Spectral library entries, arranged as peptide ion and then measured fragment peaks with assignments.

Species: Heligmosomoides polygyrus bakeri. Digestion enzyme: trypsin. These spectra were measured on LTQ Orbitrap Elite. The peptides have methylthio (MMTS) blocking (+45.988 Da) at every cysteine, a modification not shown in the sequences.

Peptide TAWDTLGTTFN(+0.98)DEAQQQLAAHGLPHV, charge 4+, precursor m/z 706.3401
mz:110.071 int:29 <imm(H)>
mz:120.080 int:97 <imm(F)>
mz:145.097 int:76 <a2>
mz:159.090 int:60 <imm(W)>
mz:173.092 int:59 <b2>
mz:175.117 int:12
mz:187.121 int:13
mz:217.089 int:13
mz:221.128 int:20
mz:235.123 int:16
mz:242.122 int:12
mz:245.075 int:13 <int. DE>
mz:249.119 int:11
mz:255.144 int:18 <y2>
mz:287.064 int:48
mz:290.146 int:10
mz:302.115 int:18 <int. WD>
mz:352.198 int:100 <y3>
mz:357.230 int:16
mz:362.102 int:22
mz:386.133 int:19
mz:401.224 int:14 <y8^2+>
mz:403.162 int:17 <int. WDT>
mz:428.261 int:26
mz:456.235 int:17
mz:457.762 int:13 <y9^2+>
mz:465.247 int:17
mz:474.203 int:16 <b4>
mz:513.282 int:10 <y10-17^2+>
mz:515.180 int:14
mz:522.300 int:33 <y5>
mz:557.237 int:11 <b5-18>
mz:575.250 int:18 <b5>
mz:577.313 int:24 <y11-17^2+>
mz:628.380 int:12
mz:641.341 int:40 <y12-17^2+>
mz:649.853 int:31 <y12^2+>
mz:659.363 int:28 <y6>
mz:670.323 int:14 <b6-18>
mz:685.369 int:62 <y13^2+>
mz:688.330 int:16 <b6>
mz:698.367 int:30
mz:727.341 int:11 <b7-18>
mz:730.398 int:26 <y7>
mz:741.383 int:13 <y14-17^2+>
mz:745.353 int:13 <b7>
mz:749.891 int:27 <y14^2+>
mz:801.439 int:32 <y8>
mz:807.404 int:41 <y15^2+>
mz:812.492 int:10
mz:828.390 int:14 <b8-18>
mz:856.411 int:22 <y16-17^2+>
mz:864.920 int:79 <y16^2+>
mz:899.535 int:15
mz:911.425 int:18
mz:914.526 int:21 <y9>
mz:929.439 int:21 <b9-18>
mz:938.456 int:39 <y17^2+>
mz:951.540 int:27
mz:988.977 int:14 <y18^2+>
mz:1028.577 int:19
mz:1068.014 int:13 <y20^2+>
mz:1127.642 int:29
mz:1276.640 int:17
Confidence: confident, 99%

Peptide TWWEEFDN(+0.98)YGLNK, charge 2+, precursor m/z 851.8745
mz:110.071 int:2
mz:120.080 int:4 <imm(F)>
mz:129.075 int:20
mz:130.066 int:6
mz:132.080 int:9
mz:136.075 int:3 <imm(Y)>
mz:147.112 int:5 <y1>
mz:159.090 int:35 <imm(W)>
mz:187.088 int:18
mz:189.086 int:2
mz:204.134 int:4
mz:217.082 int:4
mz:244.121 int:3
mz:260.139 int:100 <a2>
mz:270.123 int:4 <b2-18>
mz:275.172 int:4
mz:284.147 int:2
mz:286.139 int:2
mz:288.134 int:99 <b2>
mz:299.103 int:5
mz:316.129 int:14 <int. WE>
mz:332.108 int:12
mz:345.170 int:3
mz:357.165 int:2
mz:359.085 int:4
mz:377.102 int:4
mz:385.183 int:2
mz:388.238 int:3
mz:403.183 int:4
mz:428.162 int:4
mz:431.253 int:20
mz:445.171 int:9 <int. WEE>
mz:472.168 int:2
mz:474.214 int:12 <b3>
mz:493.202 int:3
mz:500.202 int:2
mz:511.209 int:3
mz:518.210 int:3
mz:594.324 int:16 <y5>
mz:603.254 int:8 <b4>
mz:690.799 int:3
mz:699.799 int:8 <y11-17^2+>
mz:708.322 int:7
mz:709.348 int:11 <y6>
mz:732.295 int:3 <b5>
mz:776.402 int:3
mz:792.364 int:3
mz:799.506 int:5
mz:824.380 int:16 <y7>
mz:841.966 int:22
mz:889.473 int:5
mz:971.448 int:29 <y8>
mz:988.551 int:3
mz:1008.544 int:5
mz:1026.631 int:4
mz:1082.469 int:6 <y9-18>
mz:1100.491 int:38 <y9>
mz:1173.698 int:2
mz:1184.667 int:15
mz:1211.518 int:9 <y10-18>
mz:1229.534 int:45 <y10>
mz:1271.700 int:8
mz:1397.584 int:6 <y11-18>
mz:1415.614 int:73 <y11>
Confidence: confident, 99%